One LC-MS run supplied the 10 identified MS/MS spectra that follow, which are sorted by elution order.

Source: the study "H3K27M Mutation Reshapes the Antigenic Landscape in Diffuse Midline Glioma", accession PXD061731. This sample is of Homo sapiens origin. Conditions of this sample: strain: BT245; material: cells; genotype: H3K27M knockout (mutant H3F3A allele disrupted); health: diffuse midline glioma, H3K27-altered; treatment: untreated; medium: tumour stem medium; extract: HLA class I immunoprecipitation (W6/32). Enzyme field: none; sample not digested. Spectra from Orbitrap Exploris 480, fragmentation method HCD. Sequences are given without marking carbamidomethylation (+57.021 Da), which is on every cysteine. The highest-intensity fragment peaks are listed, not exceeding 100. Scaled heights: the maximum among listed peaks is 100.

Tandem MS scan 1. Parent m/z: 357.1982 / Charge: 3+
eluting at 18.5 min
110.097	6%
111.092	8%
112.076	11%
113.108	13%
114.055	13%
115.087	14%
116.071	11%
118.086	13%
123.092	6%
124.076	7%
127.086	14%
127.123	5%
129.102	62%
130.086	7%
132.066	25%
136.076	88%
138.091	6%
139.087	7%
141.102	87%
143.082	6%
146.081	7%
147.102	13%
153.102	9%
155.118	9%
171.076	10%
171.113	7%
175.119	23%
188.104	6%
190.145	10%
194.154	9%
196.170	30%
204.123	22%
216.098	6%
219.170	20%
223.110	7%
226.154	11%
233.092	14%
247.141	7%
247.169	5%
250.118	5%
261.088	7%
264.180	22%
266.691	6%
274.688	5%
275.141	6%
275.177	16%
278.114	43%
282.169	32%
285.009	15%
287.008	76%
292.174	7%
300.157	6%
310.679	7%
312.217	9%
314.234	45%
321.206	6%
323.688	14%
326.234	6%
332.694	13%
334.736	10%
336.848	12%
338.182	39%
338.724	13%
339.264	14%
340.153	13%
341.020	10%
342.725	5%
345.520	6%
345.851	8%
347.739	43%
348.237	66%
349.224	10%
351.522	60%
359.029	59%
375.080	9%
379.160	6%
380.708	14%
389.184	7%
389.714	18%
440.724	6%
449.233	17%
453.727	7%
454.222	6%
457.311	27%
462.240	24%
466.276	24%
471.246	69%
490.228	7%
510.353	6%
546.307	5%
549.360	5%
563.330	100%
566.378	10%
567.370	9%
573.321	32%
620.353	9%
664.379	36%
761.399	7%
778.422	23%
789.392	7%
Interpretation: KYNTPKYR
Reliability: secure
Calculated mass: 1068.5716 Da
Bond coverage: 7 of 7
Order not shown by the fragments: none
Peak identities:
136.076 imm Y
175.119 y_1
275.141 b_2-NH3
282.169 y_4^2+
323.688 y_5-H2O^2+
332.694 y_5^2+
338.182 y_2
351.522 parent-NH3^3+
379.160 internal YNT
380.708 y_6-H2O^2+
389.184 b_3-NH3
389.714 y_6^2+
462.240 y_7-H2O^2+
466.276 y_3
471.246 y_7^2+
490.228 b_4-NH3
546.307 y_4-NH3
563.330 y_4
664.379 y_5
761.399 y_6-NH3
778.422 y_6

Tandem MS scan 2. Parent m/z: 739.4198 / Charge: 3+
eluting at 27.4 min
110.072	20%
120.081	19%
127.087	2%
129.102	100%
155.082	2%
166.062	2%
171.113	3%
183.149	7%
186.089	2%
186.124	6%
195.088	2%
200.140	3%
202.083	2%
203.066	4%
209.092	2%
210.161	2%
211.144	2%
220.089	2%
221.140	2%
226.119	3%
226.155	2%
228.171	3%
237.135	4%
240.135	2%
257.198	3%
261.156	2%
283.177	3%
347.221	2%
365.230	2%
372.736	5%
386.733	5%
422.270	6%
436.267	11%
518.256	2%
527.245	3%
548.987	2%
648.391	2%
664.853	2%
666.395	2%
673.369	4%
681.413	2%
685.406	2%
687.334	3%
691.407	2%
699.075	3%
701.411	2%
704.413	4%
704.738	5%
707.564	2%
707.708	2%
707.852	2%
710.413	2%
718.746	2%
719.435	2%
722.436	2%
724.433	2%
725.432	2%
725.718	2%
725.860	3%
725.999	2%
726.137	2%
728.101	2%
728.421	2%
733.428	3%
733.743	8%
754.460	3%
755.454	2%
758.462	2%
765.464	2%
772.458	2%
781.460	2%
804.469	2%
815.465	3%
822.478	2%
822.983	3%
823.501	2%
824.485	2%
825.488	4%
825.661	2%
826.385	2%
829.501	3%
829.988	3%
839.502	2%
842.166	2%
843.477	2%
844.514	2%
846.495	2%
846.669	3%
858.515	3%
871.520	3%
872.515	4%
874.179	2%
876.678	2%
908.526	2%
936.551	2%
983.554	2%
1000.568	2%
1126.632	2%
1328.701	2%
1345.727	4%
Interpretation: RRFVNVVPTFGKKKGPNANS
Reliability: probable
Calculated mass: 2215.2338 Da
Bond coverage: 7 of 19
Order not shown by the fragments: R1-V6, P8-F10, G11-K12, G15-A18, N19-S20
Peak identities:
120.081 imm F
202.083 y_2-H2O
203.066 y_2-NH3
220.089 y_2
283.177 internal KGP
386.733 b_6^2+
436.267 b_7^2+
664.853 y_13-NH3^2+
673.369 y_13^2+
687.334 y_7
701.411 b_12^2+
733.428 parent-H2O^3+
733.743 parent-NH3^3+
754.460 b_6-H2O
765.464 b_13^2+
772.458 b_6
829.501 b_14^2+
871.520 b_7
1000.568 y_10
1328.701 y_13-NH3
1345.727 y_13

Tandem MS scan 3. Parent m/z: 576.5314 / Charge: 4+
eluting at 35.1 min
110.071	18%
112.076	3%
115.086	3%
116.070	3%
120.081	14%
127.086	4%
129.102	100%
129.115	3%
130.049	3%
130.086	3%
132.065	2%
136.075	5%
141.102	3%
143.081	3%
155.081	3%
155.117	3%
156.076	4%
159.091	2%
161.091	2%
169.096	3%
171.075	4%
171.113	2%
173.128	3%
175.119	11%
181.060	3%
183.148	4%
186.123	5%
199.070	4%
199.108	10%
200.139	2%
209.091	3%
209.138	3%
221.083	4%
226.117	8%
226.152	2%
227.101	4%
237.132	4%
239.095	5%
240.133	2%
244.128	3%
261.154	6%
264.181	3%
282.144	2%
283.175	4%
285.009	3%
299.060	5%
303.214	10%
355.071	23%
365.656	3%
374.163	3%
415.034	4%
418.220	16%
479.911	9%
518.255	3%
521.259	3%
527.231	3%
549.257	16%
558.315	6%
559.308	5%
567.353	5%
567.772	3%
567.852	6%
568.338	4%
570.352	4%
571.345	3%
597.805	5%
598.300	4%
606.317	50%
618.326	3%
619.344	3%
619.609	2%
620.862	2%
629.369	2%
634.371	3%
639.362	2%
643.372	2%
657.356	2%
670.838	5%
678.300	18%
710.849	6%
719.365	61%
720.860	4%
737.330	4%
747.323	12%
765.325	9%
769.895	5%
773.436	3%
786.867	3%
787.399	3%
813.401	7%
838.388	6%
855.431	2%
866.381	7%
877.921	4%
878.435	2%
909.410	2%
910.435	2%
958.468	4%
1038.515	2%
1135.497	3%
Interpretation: RNFMESTPEPRPNEWEKR
Reliability: secure
Calculated mass: 2302.0913 Da
Bond coverage: 11 of 17
Order not shown by the fragments: R1-F3, P10-R11, P12-E14, W15-E16
Peak identities:
120.081 imm F
129.115 a_1
159.091 imm W
171.113 internal TP-CO
175.119 y_1
199.108 internal TP
209.091 internal PE-H2O
227.101 internal PE
303.214 y_2
374.163 b_6-H2O^2+
418.220 b_3
479.911 y_11^3+
549.257 b_4
597.805 y_9-NH3^2+
606.317 y_9^2+
618.326 y_4
670.838 y_10^2+
678.300 b_5
710.849 y_11-NH3^2+
719.365 y_11^2+
747.323 b_6-H2O
765.325 b_6
769.895 y_12^2+
813.401 y_13^2+
838.388 a_7
866.381 b_7
877.921 y_14^2+
958.468 y_7

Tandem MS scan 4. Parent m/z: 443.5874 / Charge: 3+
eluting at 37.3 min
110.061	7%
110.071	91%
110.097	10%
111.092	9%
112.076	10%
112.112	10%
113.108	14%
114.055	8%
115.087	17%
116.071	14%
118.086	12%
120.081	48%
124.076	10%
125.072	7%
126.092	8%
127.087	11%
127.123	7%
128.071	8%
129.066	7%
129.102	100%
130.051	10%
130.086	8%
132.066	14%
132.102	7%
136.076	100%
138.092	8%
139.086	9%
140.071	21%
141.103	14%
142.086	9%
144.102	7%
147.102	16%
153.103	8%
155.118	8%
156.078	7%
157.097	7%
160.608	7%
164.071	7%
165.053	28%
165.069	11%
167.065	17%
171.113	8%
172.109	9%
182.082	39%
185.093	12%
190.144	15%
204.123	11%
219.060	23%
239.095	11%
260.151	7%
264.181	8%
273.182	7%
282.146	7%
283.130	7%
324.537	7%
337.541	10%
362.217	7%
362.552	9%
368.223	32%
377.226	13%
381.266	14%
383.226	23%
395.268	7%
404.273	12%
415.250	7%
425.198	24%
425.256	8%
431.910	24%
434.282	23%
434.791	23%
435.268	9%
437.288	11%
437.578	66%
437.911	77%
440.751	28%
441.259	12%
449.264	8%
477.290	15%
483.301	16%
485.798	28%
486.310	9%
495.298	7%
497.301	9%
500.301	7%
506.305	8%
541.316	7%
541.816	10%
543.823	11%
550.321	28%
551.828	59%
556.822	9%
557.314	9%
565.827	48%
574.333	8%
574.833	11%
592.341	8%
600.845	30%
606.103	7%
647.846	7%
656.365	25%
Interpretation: QTEIRLRLHY
Reliability: secure
Calculated mass: 1327.7361 Da
Bond coverage: 5 of 9
Order not shown by the fragments: I4-R7, L8-H9
Peak identities:
110.071 imm H
136.076 imm Y
164.071 y_1-H2O
182.082 y_1
437.578 parent-H2O^3+
437.911 parent-NH3^3+
440.751 b_7-NH3^2+
449.264 b_7^2+
477.290 y_7-NH3^2+
485.798 y_7^2+
497.301 b_8-NH3^2+
541.316 y_8-H2O^2+
541.816 y_8-NH3^2+
550.321 y_8^2+
565.827 b_9-NH3^2+
574.333 b_9^2+
592.341 y_9-NH3^2+
600.845 y_9^2+

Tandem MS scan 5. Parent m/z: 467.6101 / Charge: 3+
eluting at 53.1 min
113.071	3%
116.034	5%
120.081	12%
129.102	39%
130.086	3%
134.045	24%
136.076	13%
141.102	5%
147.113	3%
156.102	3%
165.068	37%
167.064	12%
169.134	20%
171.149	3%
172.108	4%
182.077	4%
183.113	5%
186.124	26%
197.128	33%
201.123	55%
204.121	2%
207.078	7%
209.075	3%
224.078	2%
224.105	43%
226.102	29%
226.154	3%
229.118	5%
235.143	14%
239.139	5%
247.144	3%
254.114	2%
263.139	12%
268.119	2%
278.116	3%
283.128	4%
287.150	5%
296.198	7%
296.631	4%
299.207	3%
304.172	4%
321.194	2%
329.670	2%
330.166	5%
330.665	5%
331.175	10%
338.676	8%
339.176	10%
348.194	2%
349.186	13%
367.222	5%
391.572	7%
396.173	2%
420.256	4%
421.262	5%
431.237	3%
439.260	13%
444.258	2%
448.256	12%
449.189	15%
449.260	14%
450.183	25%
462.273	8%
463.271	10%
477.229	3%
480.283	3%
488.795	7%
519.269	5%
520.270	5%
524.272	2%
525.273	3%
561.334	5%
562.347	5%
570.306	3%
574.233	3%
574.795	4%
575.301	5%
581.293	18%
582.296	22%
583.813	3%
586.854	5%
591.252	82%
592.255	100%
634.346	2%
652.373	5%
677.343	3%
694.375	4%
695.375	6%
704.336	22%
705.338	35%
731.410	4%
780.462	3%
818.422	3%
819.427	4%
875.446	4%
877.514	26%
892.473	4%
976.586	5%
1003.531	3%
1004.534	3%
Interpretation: DLPVVPKATYGLK
Reliability: probable
Calculated mass: 1399.8075 Da
Bond coverage: 7 of 12
Order not shown by the fragments: D1-L2, P3-V4, A8-T9, Y10-L12
Peak identities:
129.102 y_1-H2O
130.086 y_1-NH3
136.076 imm Y
147.113 y_1
201.123 a_2
229.118 b_2
299.207 y_3-H2O
391.572 y_11^3+
439.260 y_8^2+
462.273 y_4-H2O
480.283 y_4
488.795 y_9^2+
586.854 y_11^2+
652.373 y_6
780.462 y_7
877.514 y_8
976.586 y_9

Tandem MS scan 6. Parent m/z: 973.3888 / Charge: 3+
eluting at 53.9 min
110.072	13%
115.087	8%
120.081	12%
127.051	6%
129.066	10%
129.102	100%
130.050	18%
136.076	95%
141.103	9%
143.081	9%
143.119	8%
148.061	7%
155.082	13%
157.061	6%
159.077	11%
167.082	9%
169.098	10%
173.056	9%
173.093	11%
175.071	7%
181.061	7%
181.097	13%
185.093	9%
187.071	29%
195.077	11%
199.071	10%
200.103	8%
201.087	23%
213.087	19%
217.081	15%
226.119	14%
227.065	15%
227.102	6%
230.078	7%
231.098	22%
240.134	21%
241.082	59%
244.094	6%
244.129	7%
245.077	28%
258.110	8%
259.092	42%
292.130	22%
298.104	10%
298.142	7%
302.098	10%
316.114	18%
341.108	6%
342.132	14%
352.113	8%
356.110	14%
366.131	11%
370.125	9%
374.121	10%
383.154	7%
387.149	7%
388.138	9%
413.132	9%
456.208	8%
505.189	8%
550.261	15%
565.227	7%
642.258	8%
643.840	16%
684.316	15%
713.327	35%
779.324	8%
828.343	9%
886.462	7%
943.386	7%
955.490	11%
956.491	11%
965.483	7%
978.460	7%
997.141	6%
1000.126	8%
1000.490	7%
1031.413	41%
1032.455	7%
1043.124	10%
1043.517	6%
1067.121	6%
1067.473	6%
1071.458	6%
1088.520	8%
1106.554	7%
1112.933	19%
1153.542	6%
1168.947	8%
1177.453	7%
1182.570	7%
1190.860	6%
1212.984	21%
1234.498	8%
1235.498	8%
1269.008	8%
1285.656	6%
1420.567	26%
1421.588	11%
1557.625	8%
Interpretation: SDYQAEYPDEYHGEYQDDYPRDY
Reliability: secure
Calculated mass: 2917.1263 Da
Bond coverage: 13 of 22
Order not shown by the fragments: S1-Y3, P8-Y11, G13-E14, P20-Y23
Peak identities:
110.072 imm H
136.076 imm Y
175.071 a_2
342.132 internal PDE
366.131 b_3
550.261 y_4
565.227 b_5
642.258 internal PDEYH
713.327 y_5
779.324 y_12^2+
828.343 y_6
943.386 y_7
1031.413 y_16^2+
1071.458 y_8
1112.933 y_17^2+
1168.947 y_18-NH3^2+
1177.453 y_18^2+
1212.984 y_19^2+
1234.498 y_9
1235.498 y_9 iso1
1420.567 y_11
1557.625 y_12

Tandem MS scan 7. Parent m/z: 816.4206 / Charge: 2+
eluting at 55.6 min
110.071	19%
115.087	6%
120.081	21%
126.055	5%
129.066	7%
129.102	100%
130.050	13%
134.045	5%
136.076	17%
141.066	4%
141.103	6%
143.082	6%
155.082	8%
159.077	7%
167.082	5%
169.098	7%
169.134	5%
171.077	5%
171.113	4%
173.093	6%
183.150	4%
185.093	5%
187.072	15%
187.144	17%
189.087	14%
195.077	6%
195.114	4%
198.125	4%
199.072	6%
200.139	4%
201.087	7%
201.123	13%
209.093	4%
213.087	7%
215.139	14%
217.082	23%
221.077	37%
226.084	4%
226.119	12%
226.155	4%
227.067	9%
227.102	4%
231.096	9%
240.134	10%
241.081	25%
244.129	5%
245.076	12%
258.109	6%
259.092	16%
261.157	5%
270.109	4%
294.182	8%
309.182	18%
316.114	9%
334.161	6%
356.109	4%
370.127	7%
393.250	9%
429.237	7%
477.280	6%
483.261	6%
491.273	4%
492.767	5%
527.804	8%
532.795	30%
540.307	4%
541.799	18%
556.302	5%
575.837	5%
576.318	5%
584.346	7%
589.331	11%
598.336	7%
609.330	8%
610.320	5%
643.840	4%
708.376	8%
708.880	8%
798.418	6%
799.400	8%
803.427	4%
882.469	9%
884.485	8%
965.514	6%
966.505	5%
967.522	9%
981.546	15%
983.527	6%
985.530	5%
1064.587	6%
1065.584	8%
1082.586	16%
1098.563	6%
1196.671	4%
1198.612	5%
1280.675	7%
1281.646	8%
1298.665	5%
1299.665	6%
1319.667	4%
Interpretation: SEPPVVKTEMVTISD
Reliability: probable
Calculated mass: 1630.8124 Da
Bond coverage: 5 of 14
Order not shown by the fragments: S1-E2, P3-V6, K7-T12
Peak identities:
134.045 y_1
189.087 a_2
199.072 b_2-H2O
217.082 b_2
221.077 y_2
334.161 y_3
609.330 b_6
708.376 y_13^2+
708.880 y_13^2+ iso1
1281.646 b_12-NH3
1298.665 b_12
1299.665 b_12 iso1

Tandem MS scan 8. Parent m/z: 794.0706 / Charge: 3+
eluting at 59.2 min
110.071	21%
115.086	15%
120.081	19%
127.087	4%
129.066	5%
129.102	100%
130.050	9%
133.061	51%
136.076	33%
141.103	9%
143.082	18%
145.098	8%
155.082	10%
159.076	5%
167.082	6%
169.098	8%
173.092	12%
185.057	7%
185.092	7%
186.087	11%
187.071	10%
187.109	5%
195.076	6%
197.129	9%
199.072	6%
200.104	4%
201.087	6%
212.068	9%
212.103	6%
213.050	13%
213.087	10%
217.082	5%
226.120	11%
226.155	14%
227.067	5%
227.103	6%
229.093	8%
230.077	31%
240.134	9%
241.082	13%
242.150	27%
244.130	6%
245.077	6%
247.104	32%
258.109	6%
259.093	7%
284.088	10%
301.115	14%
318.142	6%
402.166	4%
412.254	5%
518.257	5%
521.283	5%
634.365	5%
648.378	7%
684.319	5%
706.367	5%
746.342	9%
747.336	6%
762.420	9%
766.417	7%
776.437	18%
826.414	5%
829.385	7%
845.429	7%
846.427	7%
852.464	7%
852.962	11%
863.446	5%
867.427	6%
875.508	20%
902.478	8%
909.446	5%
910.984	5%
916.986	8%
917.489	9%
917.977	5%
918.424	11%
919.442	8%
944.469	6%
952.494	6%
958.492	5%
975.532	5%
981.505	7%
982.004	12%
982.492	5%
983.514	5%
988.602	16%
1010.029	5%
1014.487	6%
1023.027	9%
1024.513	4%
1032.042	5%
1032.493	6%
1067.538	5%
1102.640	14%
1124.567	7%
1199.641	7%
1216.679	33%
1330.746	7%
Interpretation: AAVLGVHNLLNNPKFDEETANN
Reliability: secure
Calculated mass: 2379.1819 Da
Bond coverage: 15 of 21
Order not shown by the fragments: L4-G5, V6-H7, P13-D16
Peak identities:
110.071 imm H
115.086 a_2
120.081 imm F
133.061 y_1
143.082 b_2
229.093 y_2-H2O
230.077 y_2-NH3
242.150 b_3
247.104 y_2
301.115 y_3-NH3
318.142 y_3
402.166 y_4-NH3
412.254 b_5
648.378 b_7
762.420 b_8
852.464 b_16^2+
852.962 b_16^2+ iso1
875.508 b_9
916.986 b_17^2+
917.489 b_17^2+ iso1
981.505 b_18^2+
982.004 b_18^2+ iso1
988.602 b_10
1023.027 b_19-H2O^2+
1032.042 b_19^2+
1067.538 b_20^2+
1102.640 b_11
1124.567 b_21^2+
1199.641 b_12-NH3
1216.679 b_12

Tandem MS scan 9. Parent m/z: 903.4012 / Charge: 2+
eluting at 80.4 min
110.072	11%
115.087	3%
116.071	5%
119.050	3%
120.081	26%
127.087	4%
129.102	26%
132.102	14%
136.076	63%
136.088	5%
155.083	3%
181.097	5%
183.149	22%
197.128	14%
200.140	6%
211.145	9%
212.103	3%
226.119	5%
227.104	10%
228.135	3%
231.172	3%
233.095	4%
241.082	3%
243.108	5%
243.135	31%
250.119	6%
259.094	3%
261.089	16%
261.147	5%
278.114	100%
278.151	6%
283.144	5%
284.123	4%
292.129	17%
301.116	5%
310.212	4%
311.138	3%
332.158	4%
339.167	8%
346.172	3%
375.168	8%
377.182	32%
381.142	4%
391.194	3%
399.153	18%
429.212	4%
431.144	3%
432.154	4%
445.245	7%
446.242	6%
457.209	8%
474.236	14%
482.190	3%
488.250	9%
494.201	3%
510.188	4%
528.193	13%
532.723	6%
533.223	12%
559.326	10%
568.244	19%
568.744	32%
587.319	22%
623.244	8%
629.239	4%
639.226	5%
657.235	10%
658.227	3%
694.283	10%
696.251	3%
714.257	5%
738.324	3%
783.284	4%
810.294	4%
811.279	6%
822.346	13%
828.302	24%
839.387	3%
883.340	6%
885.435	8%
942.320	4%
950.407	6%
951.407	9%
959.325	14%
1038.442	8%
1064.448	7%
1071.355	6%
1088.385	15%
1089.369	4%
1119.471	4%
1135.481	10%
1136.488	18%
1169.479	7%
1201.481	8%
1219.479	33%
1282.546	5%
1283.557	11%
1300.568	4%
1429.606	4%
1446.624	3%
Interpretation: YNVPIPEGDEEGNMEL
Reliability: probable
Calculated mass: 1804.7825 Da
Bond coverage: 7 of 15
Order not shown by the fragments: Y1-N2, P6-G12, N13-M14
Peak identities:
132.102 y_1
136.076 imm Y
243.135 y_2-H2O
250.119 a_2
261.089 b_2-NH3
261.147 y_2
278.114 b_2
284.123 internal PEG
301.116 internal EGN
310.212 internal VPI
377.182 b_3
399.153 internal PEGD
431.144 internal EGDE
432.154 internal EGNM
446.242 a_4
457.209 b_4-NH3
474.236 b_4
528.193 internal PEGDE
559.326 a_5
587.319 b_5
657.235 internal PEGDEE
1219.479 y_11
1300.568 b_12
1429.606 y_13

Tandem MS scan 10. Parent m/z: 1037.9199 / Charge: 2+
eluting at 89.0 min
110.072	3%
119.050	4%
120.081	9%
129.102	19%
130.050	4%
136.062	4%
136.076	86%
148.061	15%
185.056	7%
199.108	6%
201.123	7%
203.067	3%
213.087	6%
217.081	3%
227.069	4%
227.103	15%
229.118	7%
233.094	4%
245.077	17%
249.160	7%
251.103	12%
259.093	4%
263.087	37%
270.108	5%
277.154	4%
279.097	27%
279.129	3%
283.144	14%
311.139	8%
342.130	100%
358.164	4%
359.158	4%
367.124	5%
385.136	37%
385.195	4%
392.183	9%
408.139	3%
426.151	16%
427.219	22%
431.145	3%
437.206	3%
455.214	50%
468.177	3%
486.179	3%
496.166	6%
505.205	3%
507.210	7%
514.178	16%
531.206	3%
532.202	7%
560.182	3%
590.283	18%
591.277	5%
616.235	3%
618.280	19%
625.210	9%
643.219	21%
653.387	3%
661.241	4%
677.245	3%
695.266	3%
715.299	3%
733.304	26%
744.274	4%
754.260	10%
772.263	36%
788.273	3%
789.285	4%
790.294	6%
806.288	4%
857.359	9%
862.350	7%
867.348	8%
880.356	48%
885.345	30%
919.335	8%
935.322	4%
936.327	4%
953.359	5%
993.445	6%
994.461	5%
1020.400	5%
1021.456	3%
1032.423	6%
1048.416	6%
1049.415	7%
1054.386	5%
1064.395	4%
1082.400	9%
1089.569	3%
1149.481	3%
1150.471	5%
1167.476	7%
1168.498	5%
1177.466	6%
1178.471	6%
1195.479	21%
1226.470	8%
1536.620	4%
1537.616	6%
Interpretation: YFPDGDEEELPEDLYDE
Reliability: secure
Calculated mass: 2073.8215 Da
Bond coverage: 9 of 16
Order not shown by the fragments: Y1-F2, P3-D6, P11-D13
Peak identities:
120.081 imm F
130.050 y_1-H2O
136.076 imm Y
148.061 y_1
245.077 y_2-H2O
263.087 y_2
270.108 internal PDG
283.144 a_2
311.139 b_2
342.130 internal PED
358.164 internal EDL
385.136 internal PDGD
392.183 internal DLY
408.139 y_3-H2O
426.151 y_3
431.145 internal GDEE
455.214 internal LPED
505.205 b_4-H2O
507.210 internal DLYD
514.178 internal PDGDE
618.280 internal PEDLY
643.219 internal PDGDEE
695.266 b_6
733.304 internal PEDLYD
806.288 b_7-H2O
862.350 y_7-H2O
880.356 y_7
953.359 b_8
993.445 y_8
1064.395 b_9-H2O
1082.400 b_9
1177.466 b_10-H2O
1178.471 b_10-H2O iso1
1195.479 b_10
1536.620 b_13
1537.616 b_13 iso1